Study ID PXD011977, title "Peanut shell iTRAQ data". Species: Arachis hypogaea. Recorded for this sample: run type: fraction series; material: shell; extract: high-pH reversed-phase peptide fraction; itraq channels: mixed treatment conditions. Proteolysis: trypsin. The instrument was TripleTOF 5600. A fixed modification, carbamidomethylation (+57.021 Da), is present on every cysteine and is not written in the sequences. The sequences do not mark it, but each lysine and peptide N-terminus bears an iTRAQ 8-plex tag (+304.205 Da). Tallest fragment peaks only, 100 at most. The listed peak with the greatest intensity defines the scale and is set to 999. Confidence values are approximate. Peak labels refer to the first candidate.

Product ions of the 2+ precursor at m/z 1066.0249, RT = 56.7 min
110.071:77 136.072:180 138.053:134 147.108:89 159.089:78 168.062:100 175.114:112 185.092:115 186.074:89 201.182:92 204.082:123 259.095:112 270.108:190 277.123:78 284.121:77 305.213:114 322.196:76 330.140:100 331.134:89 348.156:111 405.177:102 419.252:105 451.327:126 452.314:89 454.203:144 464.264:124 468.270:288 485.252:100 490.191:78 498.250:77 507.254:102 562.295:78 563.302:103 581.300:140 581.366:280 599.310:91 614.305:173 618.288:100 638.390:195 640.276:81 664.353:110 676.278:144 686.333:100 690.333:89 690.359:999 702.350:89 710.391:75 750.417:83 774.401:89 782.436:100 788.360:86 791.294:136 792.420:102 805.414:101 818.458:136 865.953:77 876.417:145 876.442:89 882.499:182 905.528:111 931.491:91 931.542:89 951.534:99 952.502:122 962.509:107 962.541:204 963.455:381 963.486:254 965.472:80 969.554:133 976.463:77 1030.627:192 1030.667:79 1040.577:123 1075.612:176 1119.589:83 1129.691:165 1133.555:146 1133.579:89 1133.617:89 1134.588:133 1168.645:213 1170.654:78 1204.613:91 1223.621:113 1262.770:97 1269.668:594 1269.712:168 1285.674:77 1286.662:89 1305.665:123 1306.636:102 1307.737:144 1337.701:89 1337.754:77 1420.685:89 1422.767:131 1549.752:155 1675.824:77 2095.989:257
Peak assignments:
y4 464.26
y6 +PE 690.36
y8 +AD 876.42
y9 +S 963.46
y11 +GL 1133.56
y12 +A 1204.61
y13 +T 1305.67
y14 +D 1420.69
b1 +Y 468.27
y7-NH3 788.36
imm(W) 159.09
intact tag 305.21
Matches:
1. YGWDTAGLSADPEAFAR (prob. 99%)
Explained intensity: 20% | Bonds covered: 9 of 16 | Residues whose order the peaks leave open: G2-W3, G7-L8, A10-D11, P12-E13, A14-R17